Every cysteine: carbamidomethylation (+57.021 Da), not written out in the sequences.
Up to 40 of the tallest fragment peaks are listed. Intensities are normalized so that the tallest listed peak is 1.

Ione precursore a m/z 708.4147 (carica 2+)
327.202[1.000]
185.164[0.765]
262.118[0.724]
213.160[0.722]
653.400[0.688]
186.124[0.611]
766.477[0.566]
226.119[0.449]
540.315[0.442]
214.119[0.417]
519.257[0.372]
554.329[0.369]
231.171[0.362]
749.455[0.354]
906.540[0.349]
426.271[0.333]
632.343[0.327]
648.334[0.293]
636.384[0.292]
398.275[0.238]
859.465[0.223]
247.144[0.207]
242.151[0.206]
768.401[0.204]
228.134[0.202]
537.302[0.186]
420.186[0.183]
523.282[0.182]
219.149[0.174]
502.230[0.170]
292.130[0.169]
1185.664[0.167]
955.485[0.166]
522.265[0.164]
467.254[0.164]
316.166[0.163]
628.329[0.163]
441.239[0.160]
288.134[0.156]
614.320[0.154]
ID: VLNVNLLGTFNVI
P(correct): 0.99
Not ruled out: n/a
Chemical formula: C66H110N16O18 | Monoisotopic mass: 1414.8184 Da | Mass error: -2.5 ppm | Intensity explained: 64% | Backbone bonds with an ion: 7 of 12 | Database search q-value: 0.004 | Residues the ladder does not order: V1-L2, G8-N11, V12-I13
Peaks accounted for:
y2 231.171
b2 213.160
b3 327.202
b4 426.271
b5 540.315
b6 653.400
b7 766.477
b11 1185.664
y6-H2O 632.343
b7-NH3 749.455
b9-H2O 906.540
a2 185.164
a4 398.275
internal NV-CO 186.124
internal NV 214.119
internal LN 228.134
internal FN 262.118
internal GTFN 420.186

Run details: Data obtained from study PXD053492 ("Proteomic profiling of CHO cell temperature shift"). This one is from Cricetulus griseus. The sample: strain: CHO-K1 (monoclonal antibody producing); material: cells; medium: SFM-II; treatment: 37 °C (no shift). Proteins were subjected to digestion with trypsin. Fragmentation was carried out by HCD, with Orbitrap Eclipse as the instrument.